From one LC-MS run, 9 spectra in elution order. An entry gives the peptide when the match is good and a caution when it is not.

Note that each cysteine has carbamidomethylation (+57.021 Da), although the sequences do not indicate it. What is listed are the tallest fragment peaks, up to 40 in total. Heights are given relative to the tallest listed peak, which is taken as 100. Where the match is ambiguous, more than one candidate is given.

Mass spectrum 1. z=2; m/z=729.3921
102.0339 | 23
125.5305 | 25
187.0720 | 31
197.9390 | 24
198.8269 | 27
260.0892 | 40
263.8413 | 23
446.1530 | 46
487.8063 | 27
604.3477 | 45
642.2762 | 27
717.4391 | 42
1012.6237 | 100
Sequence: M(ox)HGAGTPAISSRVR selected as M+2
Probability: 40%
Peak annotations: y5 604.3477 | y6 717.4391

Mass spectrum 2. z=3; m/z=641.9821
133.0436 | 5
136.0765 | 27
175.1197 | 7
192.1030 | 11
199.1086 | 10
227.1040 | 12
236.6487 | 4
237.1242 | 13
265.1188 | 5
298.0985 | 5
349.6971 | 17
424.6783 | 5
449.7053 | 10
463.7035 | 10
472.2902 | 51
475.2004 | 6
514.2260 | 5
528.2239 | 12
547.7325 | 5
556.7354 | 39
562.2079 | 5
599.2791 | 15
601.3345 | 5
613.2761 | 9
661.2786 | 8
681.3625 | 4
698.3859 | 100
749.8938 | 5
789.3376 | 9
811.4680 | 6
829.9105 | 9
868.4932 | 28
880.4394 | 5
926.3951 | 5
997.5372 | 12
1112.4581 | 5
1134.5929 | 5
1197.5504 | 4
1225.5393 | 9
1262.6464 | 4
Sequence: YTCHVQHEGLPEPVTR selected as M+1
Probability: 99%
Theoretical neutral mass: 1921.9105 Da | Order not shown by the fragments: P13-T15
Peak annotations: y1 175.1197 | y4 472.2902 | y4²⁺ 236.6487 | y5 601.3345 | y6 698.3859 | y6²⁺ 349.6971 | y7 811.4680 | y8 868.4932 | y9 997.5372 | y10 1134.5929 | y11 1262.6464 | y12²⁺ 681.3625 | y13²⁺ 749.8938 | y14²⁺ 829.9105 | y15²⁺ 880.4394 | b2 265.1188 | b4 562.2079 | b5 661.2786 | b6 789.3376 | b7 926.3951 | b7²⁺ 463.7035 | b8²⁺ 528.2239 | b9 1112.4581 | b9²⁺ 556.7354 | b10 1225.5393 | b10²⁺ 613.2761 | b9-H2O²⁺ 547.7325 | a2 237.1242 | a10 1197.5504 | int. PE-CO 199.1086 | int. PE 227.1040 | int. CH 298.0985 | immonium C(cam) 133.0436 | immonium Y 136.0765

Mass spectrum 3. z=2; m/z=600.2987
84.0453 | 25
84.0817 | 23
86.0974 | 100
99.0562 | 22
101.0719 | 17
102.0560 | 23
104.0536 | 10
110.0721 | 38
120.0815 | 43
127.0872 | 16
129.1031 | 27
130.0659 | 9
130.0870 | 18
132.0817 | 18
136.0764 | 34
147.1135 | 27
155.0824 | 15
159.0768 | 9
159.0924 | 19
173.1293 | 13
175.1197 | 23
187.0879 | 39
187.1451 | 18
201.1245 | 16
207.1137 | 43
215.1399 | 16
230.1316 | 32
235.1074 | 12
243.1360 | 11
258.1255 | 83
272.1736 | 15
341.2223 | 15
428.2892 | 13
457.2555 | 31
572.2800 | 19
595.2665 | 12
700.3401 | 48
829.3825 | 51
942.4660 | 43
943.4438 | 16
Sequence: AWLEGAN(deam)GQPR
Probability: 98%
Theoretical neutral mass: 1198.5731 Da | Order not shown by the fragments: A1-W2, G5-A6, G8-Q9
Peak annotations: y1 175.1197 | y2 272.1736 | y4 457.2555 | y5 572.2800 | y7 700.3401 | y8 829.3825 | y9 942.4660 | b2 258.1255 | a2 230.1316 | int. LE-CO 215.1399 | int. LE 243.1360 | immonium E-H2O 84.0453 | immonium L/I 86.0974 | immonium Q 101.0719 | immonium E 102.0560 | immonium W 159.0924

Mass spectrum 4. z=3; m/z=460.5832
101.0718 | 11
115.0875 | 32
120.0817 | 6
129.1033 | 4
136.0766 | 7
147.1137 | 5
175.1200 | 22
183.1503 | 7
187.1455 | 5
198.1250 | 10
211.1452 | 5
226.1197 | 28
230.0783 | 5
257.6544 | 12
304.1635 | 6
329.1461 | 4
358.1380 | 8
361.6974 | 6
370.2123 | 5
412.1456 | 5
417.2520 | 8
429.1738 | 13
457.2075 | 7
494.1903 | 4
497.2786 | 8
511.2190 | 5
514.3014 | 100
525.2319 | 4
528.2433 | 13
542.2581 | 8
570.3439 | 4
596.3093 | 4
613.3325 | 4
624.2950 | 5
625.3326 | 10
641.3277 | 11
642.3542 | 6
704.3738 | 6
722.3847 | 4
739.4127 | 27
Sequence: VN(deam)NQALPQPIER
Probability: 55%
Next best: VNN(deam)QALPQPIER, probability 40%
Peak annotations, assuming the first: y1 175.1200 | y2 304.1635 | y3 417.2520 | y4 514.3014 | y4²⁺ 257.6544 | y5 642.3542 | y6 739.4127 | y6²⁺ 370.2123 | b3 329.1461 | b4 457.2075 | b5 528.2433 | b6 641.3277 | y4-NH3 497.2786 | y5-NH3 625.3326 | y6-NH3 722.3847 | y6-NH3²⁺ 361.6974 | b5-NH3 511.2190 | b6-NH3 624.2950 | a6 613.3325 | int. LP-CO 183.1503 | int. PQ-CO 198.1250 | int. LP 211.1452 | int. PQ 226.1197 | int. N(deam)N 230.0783 | int. N(deam)NQ 358.1380 | int. N(deam)NQA 429.1738 | immonium Q 101.0718

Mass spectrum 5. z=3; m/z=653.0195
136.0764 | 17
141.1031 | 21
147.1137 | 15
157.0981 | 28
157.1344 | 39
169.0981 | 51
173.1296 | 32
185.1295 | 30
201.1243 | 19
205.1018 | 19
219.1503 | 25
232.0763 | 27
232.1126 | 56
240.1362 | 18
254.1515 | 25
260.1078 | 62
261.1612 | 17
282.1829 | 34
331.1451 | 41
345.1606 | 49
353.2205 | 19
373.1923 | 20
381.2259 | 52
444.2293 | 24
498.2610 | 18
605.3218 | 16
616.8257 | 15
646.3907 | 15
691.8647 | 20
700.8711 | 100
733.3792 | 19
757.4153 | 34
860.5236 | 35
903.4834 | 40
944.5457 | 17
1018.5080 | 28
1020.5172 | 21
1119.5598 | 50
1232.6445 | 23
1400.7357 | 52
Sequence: IACVLPALTDGIQSHPHK
Probability: 99%
Theoretical neutral mass: 1956.0251 Da | Order not shown by the fragments: I1-A2, P6-A7, G11-I12, S14-H15, P16-H17
Peak annotations: y1 147.1137 | y3 381.2259 | y5 605.3218 | y6 733.3792 | y8 903.4834 | y9 1018.5080 | y10 1119.5598 | y11 1232.6445 | y11²⁺ 616.8257 | y13 1400.7357 | y13²⁺ 700.8711 | y14²⁺ 757.4153 | b2 185.1295 | b3 345.1606 | b4 444.2293 | y13-H2O²⁺ 691.8647 | a2 157.1344 | int. PA-CO 141.1031 | int. PA 169.0981 | int. AC 232.0763 | int. CV-CO 232.1126 | int. CV 260.1078 | int. LPA 282.1829 | int. ACV 331.1451 | int. CVL 373.1923 | int. PALTD 498.2610

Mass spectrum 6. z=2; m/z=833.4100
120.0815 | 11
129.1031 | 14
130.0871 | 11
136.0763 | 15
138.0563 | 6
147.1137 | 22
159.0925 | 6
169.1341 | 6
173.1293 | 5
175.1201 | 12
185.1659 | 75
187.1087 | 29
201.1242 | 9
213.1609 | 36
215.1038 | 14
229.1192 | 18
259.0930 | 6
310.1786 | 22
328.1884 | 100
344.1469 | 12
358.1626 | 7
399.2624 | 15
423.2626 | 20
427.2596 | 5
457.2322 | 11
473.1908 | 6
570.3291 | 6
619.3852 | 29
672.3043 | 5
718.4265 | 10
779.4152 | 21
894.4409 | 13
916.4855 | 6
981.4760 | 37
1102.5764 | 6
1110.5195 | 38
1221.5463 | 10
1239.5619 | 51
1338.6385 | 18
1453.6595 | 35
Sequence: VLDVEESDCPVLYK
Probability: 99%
Theoretical neutral mass: 1664.7967 Da | Order not shown by the fragments: V1-L2, P10-V11
Peak annotations: y1 147.1137 | y2 310.1786 | y3 423.2626 | y5 619.3852 | y6 779.4152 | y7 894.4409 | y8 981.4760 | y9 1110.5195 | y10 1239.5619 | y11 1338.6385 | y12 1453.6595 | b2 213.1609 | b3 328.1884 | b4 427.2596 | y1-H2O 129.1031 | y1-NH3 130.0871 | y10-H2O 1221.5463 | a2 185.1659 | a4 399.2624 | int. DV-CO 187.1087 | int. LD-CO 201.1242 | int. DV 215.1038 | int. LD 229.1192 | int. EE 259.0930 | int. DVE 344.1469 | int. VEE 358.1626 | int. LDVE 457.2322 | int. DVEE 473.1908 | immonium Y 136.0763

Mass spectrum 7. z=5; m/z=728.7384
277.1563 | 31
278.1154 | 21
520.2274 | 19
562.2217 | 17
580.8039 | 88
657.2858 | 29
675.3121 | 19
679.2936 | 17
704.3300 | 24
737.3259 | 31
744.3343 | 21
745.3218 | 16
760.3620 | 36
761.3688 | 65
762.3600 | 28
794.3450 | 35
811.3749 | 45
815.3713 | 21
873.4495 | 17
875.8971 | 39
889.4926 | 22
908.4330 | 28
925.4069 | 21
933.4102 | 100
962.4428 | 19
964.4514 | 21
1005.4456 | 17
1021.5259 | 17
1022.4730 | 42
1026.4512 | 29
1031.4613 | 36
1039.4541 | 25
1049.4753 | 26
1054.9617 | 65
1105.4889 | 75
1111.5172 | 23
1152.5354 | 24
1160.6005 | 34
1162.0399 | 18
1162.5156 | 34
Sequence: NNADFLSYNIYLTGWDESQASHFAVHHDEEK selected as M+2
Probability: 99%
Theoretical neutral mass: 3636.6182 Da | Order not shown by the fragments: N1-L6, S7-Y8, Y11-L12, S18-H22, A24-V25, D28-K31
Peak annotations: y4 520.2274 | y5 657.2858 | y6 794.3450 | y8 964.4514 | y9 1111.5172 | y14²⁺ 811.3749 | y15²⁺ 875.8971 | y16²⁺ 933.4102 | y17²⁺ 1026.4512 | y18²⁺ 1054.9617 | y19²⁺ 1105.4889 | y19³⁺ 737.3259 | b6 675.3121 | b8 925.4069 | b9 1039.4541 | b10 1152.5354 | b7-H2O 744.3343 | b7-NH3 745.3218 | int. IY 277.1563 | int. YN 278.1154

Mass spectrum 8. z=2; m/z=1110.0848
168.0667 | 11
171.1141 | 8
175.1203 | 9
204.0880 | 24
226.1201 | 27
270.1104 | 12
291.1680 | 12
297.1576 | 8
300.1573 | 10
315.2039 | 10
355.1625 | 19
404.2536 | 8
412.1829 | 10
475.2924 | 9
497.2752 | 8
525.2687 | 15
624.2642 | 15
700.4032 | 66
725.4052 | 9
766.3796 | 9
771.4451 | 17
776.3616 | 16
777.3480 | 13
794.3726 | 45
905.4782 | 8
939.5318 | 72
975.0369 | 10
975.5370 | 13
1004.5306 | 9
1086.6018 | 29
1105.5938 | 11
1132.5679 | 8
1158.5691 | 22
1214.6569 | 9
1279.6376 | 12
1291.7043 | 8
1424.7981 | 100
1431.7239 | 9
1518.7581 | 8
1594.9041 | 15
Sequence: GPDPQEGLPLQFPAAPQALGSK selected as M+1
Probability: 99%
Theoretical neutral mass: 2217.1430 Da | Order not shown by the fragments: G1-D3, P4-E6, G7-L8, P9-L10, P13-A14, P16-Q17, G20-K22
Peak annotations: y3 291.1680 | y4 404.2536 | y5 475.2924 | y7 700.4032 | y8 771.4451 | y10 939.5318 | y11 1086.6018 | y12 1214.6569 | y14 1424.7981 | y16 1594.9041 | y19²⁺ 975.0369 | b3 270.1104 | b6 624.2642 | b8 794.3726 | b11 1132.5679 | b12 1279.6376 | b15 1518.7581 | b8-H2O 776.3616 | b8-NH3 777.3480 | a8 766.3796 | int. GL 171.1141 | int. PQ 226.1201 | int. APQ 297.1576 | int. EGL 300.1573 | int. PQE 355.1625 | int. PQEG 412.1829 | int. PQEGL 525.2687 | y19²⁺ M+1 975.5370

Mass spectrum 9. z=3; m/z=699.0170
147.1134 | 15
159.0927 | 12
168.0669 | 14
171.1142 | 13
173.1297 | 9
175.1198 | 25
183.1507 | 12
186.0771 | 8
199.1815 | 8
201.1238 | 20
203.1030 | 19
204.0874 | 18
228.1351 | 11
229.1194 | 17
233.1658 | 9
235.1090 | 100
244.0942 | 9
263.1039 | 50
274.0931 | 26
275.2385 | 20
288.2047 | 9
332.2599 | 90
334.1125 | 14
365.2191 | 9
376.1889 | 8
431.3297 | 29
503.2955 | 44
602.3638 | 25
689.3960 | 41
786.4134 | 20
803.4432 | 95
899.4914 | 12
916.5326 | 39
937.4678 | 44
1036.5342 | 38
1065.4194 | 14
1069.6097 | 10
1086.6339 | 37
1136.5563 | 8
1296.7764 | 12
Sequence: DFMDSSDPLGLLNSVSQLR selected as M+1
Probability: 99%
Theoretical neutral mass: 2093.0099 Da | Order not shown by the fragments: D1-F2, M3-D7, P8-L9, S16-Q17
Peak annotations: y1 175.1198 | y2 288.2047 | y4 503.2955 | y5 602.3638 | y6 689.3960 | y7 803.4432 | y8 916.5326 | y10 1086.6339 | y12 1296.7764 | b2 263.1039 | b10 1065.4194 | y7-NH3 786.4134 | y8-NH3 899.4914 | y10-NH3 1069.6097 | a2 235.1090 | int. LG 171.1142 | int. LN 228.1351

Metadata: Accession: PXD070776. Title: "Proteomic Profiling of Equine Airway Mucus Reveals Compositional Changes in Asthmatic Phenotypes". The sample comes from Equus caballus. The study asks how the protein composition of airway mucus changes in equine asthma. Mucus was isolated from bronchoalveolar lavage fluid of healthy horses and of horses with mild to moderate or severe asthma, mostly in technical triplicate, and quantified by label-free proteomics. Alcian Blue precipitation of mucus from cell-free BALF, resolubilisation, dialysis, FASP with Lys-C/trypsin digestion, C18 StageTip desalting; nano-LC (PepMap C18, 50 cm) on Q Exactive HF, data-dependent top-15, label-free quantification. Sample details: material: airway mucus from bronchoalveolar lavage fluid; extract: Alcian Blue precipitated mucus pellet, FASP tryptic digest. Proteolytic enzyme: trypsin. The spectra come from Q Exactive HF, and fragmentation was by HCD.